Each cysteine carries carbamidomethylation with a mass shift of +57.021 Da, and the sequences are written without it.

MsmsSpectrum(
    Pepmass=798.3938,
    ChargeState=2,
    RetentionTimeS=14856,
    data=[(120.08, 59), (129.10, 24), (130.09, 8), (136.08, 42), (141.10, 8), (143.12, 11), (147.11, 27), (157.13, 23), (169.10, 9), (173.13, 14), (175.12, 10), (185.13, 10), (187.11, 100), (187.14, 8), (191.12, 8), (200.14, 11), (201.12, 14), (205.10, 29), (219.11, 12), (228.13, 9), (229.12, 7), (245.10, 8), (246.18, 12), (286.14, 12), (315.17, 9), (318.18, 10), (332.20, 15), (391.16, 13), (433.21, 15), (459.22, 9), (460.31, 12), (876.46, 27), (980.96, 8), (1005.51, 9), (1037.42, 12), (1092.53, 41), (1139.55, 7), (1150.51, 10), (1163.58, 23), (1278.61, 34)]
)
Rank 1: FGIDASESDVDTIVK [confident, 99%]
Modified residues: none; Chemical formula: C69H110N16O27; Mass error: +0.3 ppm; Matched intensity: 50%; Backbone bonds with an ion: 9 of 14; From protein: Phosphotransferase (TRIADDRAFT_50939, B3S8Y6); Location: 312-326
Interpreted peaks: 120.08 (immonium F) | 129.10 (y1-H2O) | 130.09 (y1-NH3) | 147.11 (y1) | 201.12 (internal ID-CO) | 205.10 (b2) | 229.12 (internal ID) | 246.18 (y2) | 286.14 (internal GID) | 318.18 (b3) | 433.21 (b4) | 460.31 (y4) | 876.46 (y8) | 1005.51 (y9) | 1092.53 (y10) | 1163.58 (y11) | 1278.61 (y12)

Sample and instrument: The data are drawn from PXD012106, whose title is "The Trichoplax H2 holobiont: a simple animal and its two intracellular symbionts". The sample derives from Trichoplax sp. H2. Sample conditions: material: whole animals. Proteins were proteolysed with trypsin. Tandem mass spectra were obtained on Q Exactive by means of HCD fragmentation.